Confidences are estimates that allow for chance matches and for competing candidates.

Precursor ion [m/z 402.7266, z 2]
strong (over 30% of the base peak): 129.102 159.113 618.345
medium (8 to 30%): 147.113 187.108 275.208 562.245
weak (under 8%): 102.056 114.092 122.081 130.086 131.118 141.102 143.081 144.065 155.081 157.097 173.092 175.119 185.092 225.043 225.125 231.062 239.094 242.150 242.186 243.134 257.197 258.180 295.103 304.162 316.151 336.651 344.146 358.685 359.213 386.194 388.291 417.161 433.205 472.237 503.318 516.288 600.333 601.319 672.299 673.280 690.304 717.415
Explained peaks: y1 +K 147.113 | y2 +K 275.208 | y3 +I 388.291 | y4 +D 503.318 | y5 +D 618.345 | y6 +V 717.415 | y6^2+ 359.213 | b2 +SV 187.108 | b4 +DD 417.161 | y1-H2O 129.102 | y1-NH3 130.086 | y2-H2O 257.197 | y2-NH3 258.180 | y5-H2O 600.333 | y5-NH3 601.319 | a2 159.113 | int DD 231.062 | int IK 242.186 | int DDI 344.146 | int DDIK 472.237
Rank 1: SVDDIKK
Chance of being right: 99%
Modifications: none; Molecular formula: C34H61N9O13; Matched intensity: 79%; Cleavages seen: 6 of 6; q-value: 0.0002

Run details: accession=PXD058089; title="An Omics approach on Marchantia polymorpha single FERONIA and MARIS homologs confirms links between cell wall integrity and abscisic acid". The biological source of the sample is Marchantia polymorpha. Sample conditions: run type: fraction series; material: thallus with rhizoids; pooled conditions: Tak-1, Tak-2, Mpfer-1, Mpmri-1; extract: strong cation exchange fractionation; fraction: SCX fraction 6. Proteolysis: trypsin. Tandem mass spectra were obtained on Q Exactive Plus by means of HCD fragmentation.